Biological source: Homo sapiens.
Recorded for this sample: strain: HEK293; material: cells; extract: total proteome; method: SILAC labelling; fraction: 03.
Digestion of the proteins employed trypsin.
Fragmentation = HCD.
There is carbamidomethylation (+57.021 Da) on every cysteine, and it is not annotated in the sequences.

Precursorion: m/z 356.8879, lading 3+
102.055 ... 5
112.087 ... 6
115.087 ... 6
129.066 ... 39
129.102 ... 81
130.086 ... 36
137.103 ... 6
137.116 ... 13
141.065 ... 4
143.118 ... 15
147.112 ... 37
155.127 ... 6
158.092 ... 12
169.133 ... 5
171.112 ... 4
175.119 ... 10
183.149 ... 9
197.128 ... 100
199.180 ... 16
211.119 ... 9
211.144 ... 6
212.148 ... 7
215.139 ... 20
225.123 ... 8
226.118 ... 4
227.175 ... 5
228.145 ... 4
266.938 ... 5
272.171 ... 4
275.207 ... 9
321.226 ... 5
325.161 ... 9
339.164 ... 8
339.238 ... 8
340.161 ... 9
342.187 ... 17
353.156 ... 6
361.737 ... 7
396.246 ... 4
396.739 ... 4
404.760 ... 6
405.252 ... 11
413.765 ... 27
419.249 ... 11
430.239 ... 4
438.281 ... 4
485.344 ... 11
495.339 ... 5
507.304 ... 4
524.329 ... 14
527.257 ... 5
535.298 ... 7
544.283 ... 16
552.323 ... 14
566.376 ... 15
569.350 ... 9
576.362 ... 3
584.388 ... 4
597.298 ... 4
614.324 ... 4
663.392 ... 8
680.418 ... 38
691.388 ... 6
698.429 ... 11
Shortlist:
1. EINARPIKK: confident
Chemical formula: C47H85N15O13
Share of listed intensity explained: 37%
Cleavages seen: 5 of 8
Source protein: pre-rRNA 2'-O-ribose RNA methyltransferase FTSJ3 (FTSJ3, Q8IY81)
Organism: Homo sapiens
Precursor neutral mass: 1067.642 Da
Identified fragments:
102.055 ... 5 <a1>
112.087 ... 6 <Imm-R-NH3>
115.087 ... 6 <?>
129.066 ... 39 <?>
129.102 ... 81 <y1-H2O>
130.086 ... 36 <y1-NH3>
137.103 ... 6 <?>
137.116 ... 13 <?>
141.065 ... 4 <?>
143.118 ... 15 <?>
147.112 ... 37 <y1>
155.127 ... 6 <?>
158.092 ... 12 <?>
169.133 ... 5 <?>
171.112 ... 4 <?>
175.119 ... 10 <?>
183.149 ... 9 <?>
197.128 ... 100 <?>
199.180 ... 16 <?>
211.119 ... 9 <?>
211.144 ... 6 <?>
212.148 ... 7 <?>
215.139 ... 20 <a2>
225.123 ... 8 <b2-H2O>
226.118 ... 4 <?>
227.175 ... 5 <?>
228.145 ... 4 <?>
266.938 ... 5 <?>
272.171 ... 4 <?>
275.207 ... 9 <y2>
321.226 ... 5 <y5(2+)>
325.161 ... 9 <?>
339.164 ... 8 <b3-H2O>
339.238 ... 8 <PIK internal>
340.161 ... 9 <?>
342.187 ... 17 <NAR internal>
353.156 ... 6 <?>
361.737 ... 7 <?>
396.246 ... 4 <?>
396.739 ... 4 <?>
404.760 ... 6 <?>
405.252 ... 11 <y7-NH3(2+)>
413.765 ... 27 <y7(2+)>
419.249 ... 11 <?>
430.239 ... 4 <?>
438.281 ... 4 <ARPI internal>
485.344 ... 11 <y4>
495.339 ... 5 <RPIK internal>
507.304 ... 4 <?>
524.329 ... 14 <?>
527.257 ... 5 <?>
535.298 ... 7 <?>
544.283 ... 16 <?>
552.323 ... 14 <?>
566.376 ... 15 <?>
569.350 ... 9 <?>
576.362 ... 3 <?>
584.388 ... 4 <?>
597.298 ... 4 <?>
614.324 ... 4 <?>
663.392 ... 8 <?>
680.418 ... 38 <?>
691.388 ... 6 <?>
698.429 ... 11 <?>